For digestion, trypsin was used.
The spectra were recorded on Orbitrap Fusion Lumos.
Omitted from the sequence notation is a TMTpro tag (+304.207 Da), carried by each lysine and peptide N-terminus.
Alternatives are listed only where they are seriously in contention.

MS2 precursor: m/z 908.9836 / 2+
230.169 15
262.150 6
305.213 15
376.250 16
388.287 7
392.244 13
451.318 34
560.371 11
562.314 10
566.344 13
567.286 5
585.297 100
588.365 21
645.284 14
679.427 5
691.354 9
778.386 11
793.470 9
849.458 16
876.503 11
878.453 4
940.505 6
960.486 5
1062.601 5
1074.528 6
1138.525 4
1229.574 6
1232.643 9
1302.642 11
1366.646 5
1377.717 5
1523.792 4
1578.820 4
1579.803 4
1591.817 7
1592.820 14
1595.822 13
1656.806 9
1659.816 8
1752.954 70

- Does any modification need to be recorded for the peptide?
  Yes. What should be reported: oxidation on M7.

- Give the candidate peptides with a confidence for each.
  AGEESVM(+15.99)NLDK, probability 0.99

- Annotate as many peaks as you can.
  - 305.21: tag ion
- 376.25: b1
- 451.32: y1
- 562.31: b3
- 566.34: y2
- 679.43: y3
- 691.35: b4
- 778.39: b5
- 793.47: y4
- 876.50: y5-CH4SO
- 940.51: y5
- 960.49: b7-CH4SO
- 1062.60: y7-CH4SO
- 1074.53: b8-CH4SO
- 1138.53: b8
- 1302.64: b10-CH4SO
- 1366.65: b10
- 1377.72: y10-CH4SO